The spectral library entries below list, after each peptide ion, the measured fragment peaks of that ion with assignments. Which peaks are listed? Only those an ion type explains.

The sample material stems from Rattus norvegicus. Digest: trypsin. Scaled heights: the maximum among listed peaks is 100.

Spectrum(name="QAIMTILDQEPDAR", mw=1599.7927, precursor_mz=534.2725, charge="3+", peakList={246.156: (100, "y2"), 458.236: (37, "y4"), 175.119: (34, "y1"), 313.187: (20, "b3"), 102.055: (12, "imm(E)"), 229.622: (12, "y4^2"), 527.263: (11, "b5-18"), 830.361: (11, "y7"), 715.337: (10, "y6"), 200.103: (10, "b2"), 698.309: (10, "y6-17"), 441.209: (9, "y4-17"), 101.071: (9, "a1"), 587.278: (9, "y5"), 104.053: (9, "imm(M)"), 182.092: (9, "b2-18"), 158.093: (8, "y1-17"), 361.182: (7, "y3"), 295.176: (6, "b3-18")})
Assignment confidence: 99%